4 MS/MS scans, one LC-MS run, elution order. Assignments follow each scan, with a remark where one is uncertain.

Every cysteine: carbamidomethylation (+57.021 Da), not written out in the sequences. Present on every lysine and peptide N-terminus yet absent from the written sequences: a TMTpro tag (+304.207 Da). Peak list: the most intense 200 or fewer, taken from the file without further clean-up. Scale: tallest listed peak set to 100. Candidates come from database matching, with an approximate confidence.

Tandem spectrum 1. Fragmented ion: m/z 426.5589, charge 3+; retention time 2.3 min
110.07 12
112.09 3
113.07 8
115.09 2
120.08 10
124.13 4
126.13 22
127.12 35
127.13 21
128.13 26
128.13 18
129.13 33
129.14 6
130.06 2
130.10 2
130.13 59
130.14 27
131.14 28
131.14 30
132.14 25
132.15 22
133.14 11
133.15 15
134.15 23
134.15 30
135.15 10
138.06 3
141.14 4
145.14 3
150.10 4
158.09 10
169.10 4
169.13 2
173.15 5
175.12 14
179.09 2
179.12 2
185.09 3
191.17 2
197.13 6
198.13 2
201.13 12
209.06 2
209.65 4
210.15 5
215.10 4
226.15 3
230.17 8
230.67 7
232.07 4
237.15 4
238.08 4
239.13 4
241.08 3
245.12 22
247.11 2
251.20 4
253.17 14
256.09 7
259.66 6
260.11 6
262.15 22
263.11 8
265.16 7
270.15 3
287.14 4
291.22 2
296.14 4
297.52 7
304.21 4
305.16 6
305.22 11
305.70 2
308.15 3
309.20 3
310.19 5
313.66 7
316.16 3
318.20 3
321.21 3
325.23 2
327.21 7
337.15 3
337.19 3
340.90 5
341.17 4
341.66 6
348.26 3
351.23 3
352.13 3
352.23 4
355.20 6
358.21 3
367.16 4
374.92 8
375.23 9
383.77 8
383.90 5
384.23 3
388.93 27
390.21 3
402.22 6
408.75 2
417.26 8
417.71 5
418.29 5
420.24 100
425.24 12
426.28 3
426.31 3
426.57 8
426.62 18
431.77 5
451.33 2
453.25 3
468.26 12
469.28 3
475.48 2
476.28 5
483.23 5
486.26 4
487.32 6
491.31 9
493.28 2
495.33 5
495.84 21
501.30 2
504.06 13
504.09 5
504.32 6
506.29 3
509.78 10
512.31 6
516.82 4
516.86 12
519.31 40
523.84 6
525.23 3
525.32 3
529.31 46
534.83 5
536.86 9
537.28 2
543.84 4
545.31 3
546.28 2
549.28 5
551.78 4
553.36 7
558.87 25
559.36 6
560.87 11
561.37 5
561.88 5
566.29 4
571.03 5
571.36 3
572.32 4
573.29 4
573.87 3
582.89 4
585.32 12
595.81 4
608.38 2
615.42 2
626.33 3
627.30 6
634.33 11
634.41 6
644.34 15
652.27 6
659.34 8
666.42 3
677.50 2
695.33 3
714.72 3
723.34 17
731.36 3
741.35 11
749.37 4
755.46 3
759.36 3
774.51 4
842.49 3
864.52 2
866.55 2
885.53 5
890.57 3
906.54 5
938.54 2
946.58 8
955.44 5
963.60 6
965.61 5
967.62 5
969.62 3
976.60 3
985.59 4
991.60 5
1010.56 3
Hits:
- DVDDAT[Dehydrated]LSR | leaning
Neutral mass: 1276.655 Da
Peak labels: b1 = 420.24 | reporter ion = 130.13 | y5 = 529.31 | b2 = 519.31 | reporter ion = 127.12 | reporter ion = 129.13 | reporter ion = 131.14 | reporter ion = 134.15 | reporter ion = 131.14 | reporter ion = 130.14 | reporter ion = 128.13 | reporter ion = 132.14 | reporter ion = 134.15 | reporter ion = 132.15 | y2 = 262.15 | reporter ion = 126.13 | y2-NH3 = 245.12 | reporter ion = 127.13 | reporter ion = 128.13 | y6 = 644.34 | reporter ion = 133.15 | y1 = 175.12 | reporter ion = 133.14 | whole tag = 305.22 | b3 = 634.33 | y7-H2O = 741.35 | reporter ion = 135.15 | y1-NH3 = 158.09 | a2 = 491.31 | y3 = 375.23 | y6-H2O 2+ = 313.66 | y5 2+ = 265.16 | AT[Dehydrated]LS internal = 355.20 | y6-NH3 = 627.30 | reporter ion = 129.14 | b4 = 749.37 | y7 = 759.36 | b4-H2O = 731.36 | y6-H2O = 626.33 | y3-NH3 = 358.21 | imm(R-NH3) = 112.09 | y3-H2O 2+ = 179.12 | b2-H2O = 501.30

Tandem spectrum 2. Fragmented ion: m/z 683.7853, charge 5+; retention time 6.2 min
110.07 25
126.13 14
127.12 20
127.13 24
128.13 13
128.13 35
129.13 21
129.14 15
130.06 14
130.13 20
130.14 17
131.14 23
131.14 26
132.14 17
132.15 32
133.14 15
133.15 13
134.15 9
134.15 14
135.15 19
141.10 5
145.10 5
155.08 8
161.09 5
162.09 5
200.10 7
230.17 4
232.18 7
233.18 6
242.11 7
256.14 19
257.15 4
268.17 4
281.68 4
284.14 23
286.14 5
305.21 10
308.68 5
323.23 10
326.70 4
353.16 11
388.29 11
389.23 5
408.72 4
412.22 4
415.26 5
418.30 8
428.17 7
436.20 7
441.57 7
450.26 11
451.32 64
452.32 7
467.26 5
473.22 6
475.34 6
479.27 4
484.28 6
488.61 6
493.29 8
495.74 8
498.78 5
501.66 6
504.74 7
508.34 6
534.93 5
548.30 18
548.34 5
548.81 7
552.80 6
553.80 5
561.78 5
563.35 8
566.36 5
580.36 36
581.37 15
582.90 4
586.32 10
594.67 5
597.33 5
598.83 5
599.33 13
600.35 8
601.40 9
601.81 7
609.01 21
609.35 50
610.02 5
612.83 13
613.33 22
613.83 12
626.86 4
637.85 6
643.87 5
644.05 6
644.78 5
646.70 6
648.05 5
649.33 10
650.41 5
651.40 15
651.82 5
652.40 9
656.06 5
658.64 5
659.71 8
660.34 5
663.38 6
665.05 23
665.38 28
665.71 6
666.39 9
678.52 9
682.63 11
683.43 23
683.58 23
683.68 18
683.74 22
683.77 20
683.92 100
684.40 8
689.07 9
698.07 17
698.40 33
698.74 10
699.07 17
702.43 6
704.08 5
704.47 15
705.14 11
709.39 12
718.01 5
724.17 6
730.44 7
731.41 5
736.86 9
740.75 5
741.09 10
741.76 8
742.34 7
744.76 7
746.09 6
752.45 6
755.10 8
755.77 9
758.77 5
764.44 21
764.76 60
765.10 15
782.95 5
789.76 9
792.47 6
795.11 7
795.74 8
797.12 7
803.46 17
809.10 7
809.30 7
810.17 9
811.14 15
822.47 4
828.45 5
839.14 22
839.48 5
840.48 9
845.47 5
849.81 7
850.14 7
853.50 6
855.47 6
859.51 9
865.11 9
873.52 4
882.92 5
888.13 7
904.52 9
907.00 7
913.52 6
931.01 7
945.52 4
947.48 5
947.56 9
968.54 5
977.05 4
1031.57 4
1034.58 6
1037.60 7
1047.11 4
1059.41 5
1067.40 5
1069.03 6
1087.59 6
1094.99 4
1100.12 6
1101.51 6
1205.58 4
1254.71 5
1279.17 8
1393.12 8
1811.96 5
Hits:
- LFHQHQEPAKPAVQAPWSTAEK with an M+2 precursor | confident
PTMs: only the fixed ones | Calculated mass: 3411.8873 Da | Share of listed intensity explained: 43% | From protein: Intersectin-1 (ITSN1, Q15811) | Neutral mass: 3413.890 Da (M+2 peak)
Peak labels: y1 = 451.32 | b10 3+ M+1 = 609.35 | y2 = 580.36 | reporter ion = 128.13 | b13 3+ M+1 = 698.40 | reporter ion = 132.15 | b12 3+ M+1 = 665.38 | reporter ion = 131.14 | imm(H) = 110.07 | reporter ion = 127.13 | b12 3+ = 665.05 | reporter ion = 131.14 | b7 2+ M+1 = 613.33 | reporter ion = 129.13 | b10 3+ = 609.01 | b15 3+ = 764.44 | reporter ion = 127.12 | reporter ion = 130.13 | reporter ion = 135.15 | b6 2+ = 548.30 | b13 3+ M+3 = 699.07 | b13 3+ = 698.07 | reporter ion = 132.14 | reporter ion = 130.14 | y3 = 651.40 | reporter ion = 133.14 | reporter ion = 129.14 | y2 M+1 = 581.37 | reporter ion = 134.15 | reporter ion = 126.13 | reporter ion = 133.15 | reporter ion = 128.13 | b7 2+ = 612.83 | b7 2+ M+2 = 613.83 | b13 3+ M+2 = 698.74 | b14 3+ M+1 = 741.09 | whole tag = 305.21 | PAK internal = 601.40 | reporter ion = 134.15 | y3 M+1 = 652.40 | b10-NH3 2+ = 904.52 | b1 = 418.30 | b13-H2O 2+ = 1037.60 | b6 2+ M+1 = 548.81 | y1 M+1 = 452.32 | EPAK internal = 730.44 | b5 2+ = 484.28 | b3 = 702.43 | y7-H2O 2+ = 552.80 | b12 3+ M+2 = 665.71 | y4 = 752.45 | y8 2+ = 597.33 | PAVQA internal = 467.26 | b14 3+ = 740.75 | PAV internal = 268.17 | y2-H2O 2+ = 281.68

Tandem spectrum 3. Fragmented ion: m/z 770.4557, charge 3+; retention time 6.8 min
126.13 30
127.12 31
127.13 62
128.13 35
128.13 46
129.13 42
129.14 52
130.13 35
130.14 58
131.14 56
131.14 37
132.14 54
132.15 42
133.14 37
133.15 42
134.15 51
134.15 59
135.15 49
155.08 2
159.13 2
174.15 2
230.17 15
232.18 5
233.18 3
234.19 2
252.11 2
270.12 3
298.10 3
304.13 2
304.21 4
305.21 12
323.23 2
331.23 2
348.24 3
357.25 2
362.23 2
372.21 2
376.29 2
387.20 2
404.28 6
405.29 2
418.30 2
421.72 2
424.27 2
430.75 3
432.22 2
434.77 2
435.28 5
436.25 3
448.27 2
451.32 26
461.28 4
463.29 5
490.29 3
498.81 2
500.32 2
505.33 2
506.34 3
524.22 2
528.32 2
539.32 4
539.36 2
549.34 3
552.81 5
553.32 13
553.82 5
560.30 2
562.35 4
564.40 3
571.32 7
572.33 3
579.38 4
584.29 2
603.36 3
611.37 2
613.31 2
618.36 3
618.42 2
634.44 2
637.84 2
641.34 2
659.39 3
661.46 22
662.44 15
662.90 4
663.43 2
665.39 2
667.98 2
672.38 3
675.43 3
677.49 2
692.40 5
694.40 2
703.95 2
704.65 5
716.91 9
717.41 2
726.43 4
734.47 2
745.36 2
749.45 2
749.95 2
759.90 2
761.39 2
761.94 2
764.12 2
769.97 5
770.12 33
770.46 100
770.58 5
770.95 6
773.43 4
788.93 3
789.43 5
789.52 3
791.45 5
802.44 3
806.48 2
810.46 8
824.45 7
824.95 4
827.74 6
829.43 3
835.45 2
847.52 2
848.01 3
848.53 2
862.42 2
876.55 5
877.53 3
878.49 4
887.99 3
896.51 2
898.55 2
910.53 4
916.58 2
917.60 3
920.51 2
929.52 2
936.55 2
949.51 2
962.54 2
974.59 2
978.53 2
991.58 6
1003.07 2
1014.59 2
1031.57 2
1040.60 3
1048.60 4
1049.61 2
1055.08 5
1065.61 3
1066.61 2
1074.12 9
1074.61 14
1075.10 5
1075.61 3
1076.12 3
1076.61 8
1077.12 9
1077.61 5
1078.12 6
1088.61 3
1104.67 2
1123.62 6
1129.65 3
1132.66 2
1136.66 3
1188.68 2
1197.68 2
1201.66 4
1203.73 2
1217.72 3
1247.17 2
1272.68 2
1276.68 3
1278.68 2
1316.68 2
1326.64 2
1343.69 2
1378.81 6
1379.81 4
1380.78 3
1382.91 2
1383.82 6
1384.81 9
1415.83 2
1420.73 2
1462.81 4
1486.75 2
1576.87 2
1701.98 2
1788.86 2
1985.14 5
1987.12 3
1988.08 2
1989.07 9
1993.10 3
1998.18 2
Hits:
- VLSLRLPCEFGAPLK with an M+1 precursor | fairly confident
PTMs: only the fixed ones | Calculated mass: 2307.3634 Da | Share of listed intensity explained: 58% | From protein: Ras and Rab interactor 2 (RIN2, Q8WYP3) | Neutral mass: 2308.345 Da (M+1 peak)
Peak labels: reporter ion = 127.13 | reporter ion = 134.15 | reporter ion = 130.14 | reporter ion = 131.14 | reporter ion = 132.14 | reporter ion = 129.14 | reporter ion = 134.15 | reporter ion = 135.15 | reporter ion = 128.13 | reporter ion = 129.13 | reporter ion = 133.15 | reporter ion = 132.15 | reporter ion = 133.14 | reporter ion = 131.14 | reporter ion = 128.13 | reporter ion = 130.13 | reporter ion = 127.12 | reporter ion = 126.13 | y1 = 451.32 | y3 = 661.46 | whole tag = 305.21 | b12 2+ = 824.45 | b1 = 404.28 | b11 2+ M+1 = 789.43 | b12 2+ M+1 = 824.95 | y7-NH3 = 1048.60 | y7 = 1065.61 | b11 2+ = 788.93 | y5 = 789.52 | y13-NH3 2+ = 887.99 | y2 = 564.40 | a1 = 376.29 | p-H2O 3+ = 764.12 | y3 2+ = 331.23 | y13 2+ = 896.51 | b11 = 1576.87 | y7 M+1 = 1066.61 | b14 2+ = 929.52 | b1 M+1 = 405.29 | b14-H2O 2+ = 920.51 | y7-NH3 M+1 = 1049.61

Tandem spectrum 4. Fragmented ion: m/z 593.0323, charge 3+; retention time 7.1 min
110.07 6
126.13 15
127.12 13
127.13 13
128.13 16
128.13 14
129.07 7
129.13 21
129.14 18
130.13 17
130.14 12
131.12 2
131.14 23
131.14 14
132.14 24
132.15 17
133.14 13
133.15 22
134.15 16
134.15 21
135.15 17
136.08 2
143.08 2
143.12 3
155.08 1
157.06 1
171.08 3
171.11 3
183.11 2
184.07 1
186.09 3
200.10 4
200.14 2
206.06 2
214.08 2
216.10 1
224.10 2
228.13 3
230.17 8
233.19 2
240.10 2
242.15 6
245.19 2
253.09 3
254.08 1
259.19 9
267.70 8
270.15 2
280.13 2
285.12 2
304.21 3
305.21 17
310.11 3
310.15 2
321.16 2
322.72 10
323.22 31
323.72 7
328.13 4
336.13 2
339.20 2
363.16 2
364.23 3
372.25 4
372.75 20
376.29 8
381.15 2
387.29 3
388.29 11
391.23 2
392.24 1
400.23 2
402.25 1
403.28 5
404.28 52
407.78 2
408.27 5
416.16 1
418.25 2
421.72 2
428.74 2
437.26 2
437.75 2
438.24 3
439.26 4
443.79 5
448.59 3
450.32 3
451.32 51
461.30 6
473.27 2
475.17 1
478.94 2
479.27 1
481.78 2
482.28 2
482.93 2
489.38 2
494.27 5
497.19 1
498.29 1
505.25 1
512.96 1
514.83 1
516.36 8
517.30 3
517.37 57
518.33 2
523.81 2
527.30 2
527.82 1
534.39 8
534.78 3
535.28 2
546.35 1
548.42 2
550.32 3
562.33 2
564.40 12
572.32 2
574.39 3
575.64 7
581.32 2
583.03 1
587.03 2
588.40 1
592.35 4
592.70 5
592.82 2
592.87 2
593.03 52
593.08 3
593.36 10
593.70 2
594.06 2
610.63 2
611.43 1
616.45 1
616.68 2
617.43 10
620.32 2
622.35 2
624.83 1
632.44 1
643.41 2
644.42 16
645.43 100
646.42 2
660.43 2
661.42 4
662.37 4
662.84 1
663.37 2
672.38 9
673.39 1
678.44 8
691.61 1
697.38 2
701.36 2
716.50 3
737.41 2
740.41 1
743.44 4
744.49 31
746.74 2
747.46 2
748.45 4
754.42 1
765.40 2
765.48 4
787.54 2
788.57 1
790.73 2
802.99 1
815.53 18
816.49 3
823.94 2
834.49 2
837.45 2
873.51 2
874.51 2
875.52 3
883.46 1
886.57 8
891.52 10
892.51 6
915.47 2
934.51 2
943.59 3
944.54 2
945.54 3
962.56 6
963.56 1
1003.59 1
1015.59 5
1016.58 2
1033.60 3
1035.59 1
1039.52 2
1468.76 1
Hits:
- VIQVAAGS[Dehydrated]SNLK | fairly confident
PTMs: dehydration on S8 | Calculated mass: 1776.0755 Da | Share of listed intensity explained: 67% | From protein: Aldehyde dehydrogenase, mitochondrial (ALDH2, P05091) | Neutral mass: 1776.075 Da
Peak labels: b3 = 645.43 | b2 = 517.37 | p 3+ = 593.03 | b1 = 404.28 | y1 = 451.32 | b4 = 744.49 | reporter ion = 132.14 | reporter ion = 131.14 | reporter ion = 133.15 | reporter ion = 134.15 | reporter ion = 129.13 | b5 = 815.53 | reporter ion = 129.14 | reporter ion = 135.15 | whole tag = 305.21 | reporter ion = 130.13 | reporter ion = 132.15 | reporter ion = 134.15 | reporter ion = 128.13 | reporter ion = 126.13 | reporter ion = 128.13 | reporter ion = 131.14 | reporter ion = 127.12 | reporter ion = 127.13 | reporter ion = 133.14 | reporter ion = 130.14 | y2 = 564.40 | y6 = 891.52 | a3 = 617.43 | b6 = 886.57 | a1 = 376.29 | y3 = 678.44 | AG internal = 129.07 | y7 = 962.56 | IQ internal = 242.15 | y8-H2O = 1015.59 | AAG internal = 200.10 | y3-NH3 = 661.42 | y4 = 765.48 | y4-NH3 = 748.45 | GS[Dehydrated]SN internal = 328.13 | QV internal = 228.13 | b7 = 943.59 | y8 2+ = 517.30 | a4 = 716.50 | VA internal = 171.11 | y7-NH3 = 945.54 | y5-H2O = 816.49 | VA-CO internal = 143.12 | y8 = 1033.60 | y5 = 834.49 | AA internal = 143.08 | y7-H2O = 944.54 | AGS[Dehydrated]S internal = 285.12 | y8-H2O M+1 = 1016.58 | b3 M+1 = 646.42 | y3-H2O = 660.43 | y7-NH3 2+ = 473.27 | p-H2O 3+ = 587.03 | y4-H2O = 747.46 | QV-CO internal = 200.14 | y10-NH3 2+ = 622.35 | y6-H2O M+1 = 874.51 | y6-H2O = 873.51 | a5 = 787.54 | GS[Dehydrated]S internal = 214.08 | y6-NH3 2+ = 437.75 | y7 2+ = 481.78 | S[Dehydrated]S internal = 157.06 | y7 M+1 = 963.56

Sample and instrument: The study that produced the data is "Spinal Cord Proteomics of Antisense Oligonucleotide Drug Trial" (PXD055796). Source species: Homo sapiens. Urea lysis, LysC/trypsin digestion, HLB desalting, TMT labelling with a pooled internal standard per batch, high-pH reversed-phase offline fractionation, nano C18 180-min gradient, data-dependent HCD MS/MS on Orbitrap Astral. Sample details: run type: fraction series; material: spinal cord tissue; extract: high-pH reversed-phase peptide fraction; fraction: 23. The digesting enzyme was trypsin. Data were collected with HCD fragmentation on Orbitrap Astral.